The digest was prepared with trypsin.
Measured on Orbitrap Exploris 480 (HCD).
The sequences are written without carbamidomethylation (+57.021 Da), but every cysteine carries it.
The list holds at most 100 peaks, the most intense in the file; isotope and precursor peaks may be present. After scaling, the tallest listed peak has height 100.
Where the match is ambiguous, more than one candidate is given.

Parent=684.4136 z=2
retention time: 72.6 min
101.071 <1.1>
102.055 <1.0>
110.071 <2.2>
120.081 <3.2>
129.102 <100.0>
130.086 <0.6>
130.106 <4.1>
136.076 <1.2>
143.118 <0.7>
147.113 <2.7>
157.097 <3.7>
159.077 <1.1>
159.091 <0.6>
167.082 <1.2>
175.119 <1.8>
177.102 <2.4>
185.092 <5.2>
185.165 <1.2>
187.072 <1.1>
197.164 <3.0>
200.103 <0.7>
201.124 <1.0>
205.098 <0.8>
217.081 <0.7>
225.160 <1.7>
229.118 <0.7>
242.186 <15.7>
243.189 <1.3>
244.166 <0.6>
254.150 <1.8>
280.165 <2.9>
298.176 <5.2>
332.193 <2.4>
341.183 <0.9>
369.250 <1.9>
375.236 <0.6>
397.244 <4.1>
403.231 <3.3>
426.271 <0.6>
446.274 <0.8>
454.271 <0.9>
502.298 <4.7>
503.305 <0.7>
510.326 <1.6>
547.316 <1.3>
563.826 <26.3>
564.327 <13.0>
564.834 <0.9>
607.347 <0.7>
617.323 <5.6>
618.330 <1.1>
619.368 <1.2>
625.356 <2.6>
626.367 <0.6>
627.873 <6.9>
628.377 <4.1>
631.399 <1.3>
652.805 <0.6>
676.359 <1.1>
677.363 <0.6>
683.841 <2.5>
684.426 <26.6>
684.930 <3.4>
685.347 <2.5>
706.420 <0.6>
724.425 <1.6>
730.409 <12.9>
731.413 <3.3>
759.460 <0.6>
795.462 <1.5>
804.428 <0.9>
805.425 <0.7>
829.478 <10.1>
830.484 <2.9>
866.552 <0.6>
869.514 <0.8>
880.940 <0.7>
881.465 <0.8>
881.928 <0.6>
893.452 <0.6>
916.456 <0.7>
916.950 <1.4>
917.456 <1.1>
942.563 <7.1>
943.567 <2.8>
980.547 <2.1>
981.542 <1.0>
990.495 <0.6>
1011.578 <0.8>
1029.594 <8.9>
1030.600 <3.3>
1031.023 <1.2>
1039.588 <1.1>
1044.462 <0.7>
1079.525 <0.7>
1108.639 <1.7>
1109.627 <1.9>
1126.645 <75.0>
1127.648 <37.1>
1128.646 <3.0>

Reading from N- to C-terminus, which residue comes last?
Lysine, K.

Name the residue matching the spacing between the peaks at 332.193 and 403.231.
The spacing of 71.038 matches alanine (A), whose residue mass is 71.037.

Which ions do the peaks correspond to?
ion	m/z
y1	147.113
y3	332.193
y4	403.231
y5	502.298
y6	617.323
y7	730.409
y8	829.478
y9	942.563
y10	1029.594
y11	1126.645
y11++	563.826
y12++	627.873
b2	242.186
b4	426.271
y1-H2O	129.102
y1-NH3	130.086
y10-H2O	1011.578
y11-H2O	1108.639
y11-NH3	1109.627
b2-NH3	225.160
internal PS-CO	157.097
internal PS-H2O	167.082
internal PS	185.092
internal SL	201.124
internal LD	229.118
internal PSL-H2O	280.165
internal PSL	298.176
internal PSLV	397.244
internal PSLVL	510.326
internal PSLVLD	625.356
imm(Q)	101.071
y1-H2O isotope	130.106
b2 isotope	243.189
y5 isotope	503.305
y11++ isotope	564.327
y11++ 2nd isotope	564.834
y6 isotope	618.330
y12++ isotope	628.377
y7 isotope	731.413
y8 isotope	830.484
y9 isotope	943.567
y10 isotope	1030.600
y11 isotope	1127.648
y11 2nd isotope	1128.646

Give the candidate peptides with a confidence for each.
IKPSLVLDVAGQK (99%)

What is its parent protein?
5'-nucleotidase (RL4075, Q1MBW9, Rhizobium johnstonii), residues 160 to 172 (shared; other genes: 1).

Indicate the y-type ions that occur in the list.
y1, y3, y4, y5, y6, y7, y8, y9, y10, y11 and y12.